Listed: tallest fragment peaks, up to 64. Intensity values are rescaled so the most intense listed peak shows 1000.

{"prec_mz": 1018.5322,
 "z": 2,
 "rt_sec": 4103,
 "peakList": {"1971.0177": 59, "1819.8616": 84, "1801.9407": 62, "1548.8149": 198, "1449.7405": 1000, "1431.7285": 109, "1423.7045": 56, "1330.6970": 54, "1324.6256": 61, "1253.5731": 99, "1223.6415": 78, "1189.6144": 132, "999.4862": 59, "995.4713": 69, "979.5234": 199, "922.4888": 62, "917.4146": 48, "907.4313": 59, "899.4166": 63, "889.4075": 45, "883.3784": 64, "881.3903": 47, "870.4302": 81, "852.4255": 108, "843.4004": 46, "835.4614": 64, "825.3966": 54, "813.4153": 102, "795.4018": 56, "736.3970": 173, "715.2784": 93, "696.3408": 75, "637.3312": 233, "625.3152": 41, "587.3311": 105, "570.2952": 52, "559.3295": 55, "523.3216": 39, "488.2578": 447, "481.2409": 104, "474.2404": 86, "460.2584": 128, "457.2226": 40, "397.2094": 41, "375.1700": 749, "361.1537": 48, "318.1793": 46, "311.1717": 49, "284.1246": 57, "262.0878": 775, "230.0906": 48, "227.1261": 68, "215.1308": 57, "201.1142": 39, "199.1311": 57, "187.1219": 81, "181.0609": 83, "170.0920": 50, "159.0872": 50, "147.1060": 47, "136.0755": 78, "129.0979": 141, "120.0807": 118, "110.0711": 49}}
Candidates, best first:
* NM[+15.9949]IIVPEMIGSVVGVYNGK (99%)
PTMs: oxidation on M2
Monoisotopic mass: 2035.0482 Da
Precursor error: +0.8 ppm
Bond coverage: 12 of 18
Precursor neutral mass: 2035.050 Da
Order taken from the database: N1-M2, P6-E7, M8-I9, G14-V15, N17-K19
Interpreted peaks: 136.0755 -> immonium Y, 262.0878 -> b2+, 311.1717 -> b3-CH4SO+, 318.1793 -> y3+, 375.1700 -> b3+, 460.2584 -> a4+, 481.2409 -> y4+, 488.2578 -> b4+, 523.3216 -> b5-CH4SO+, 559.3295 -> a5+, 570.2952 -> b5-NH3+, 587.3311 -> b5+, 637.3312 -> y6+, 736.3970 -> y7+, 795.4018 -> b7-H2O+, 813.4153 -> b7+, 835.4614 -> y8+, 922.4888 -> y9+, 979.5234 -> y10+, 1223.6415 -> y12+, 1431.7285 -> y14-H2O+, 1449.7405 -> y14+, 1548.8149 -> y15+

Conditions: The digesting enzyme was trypsin.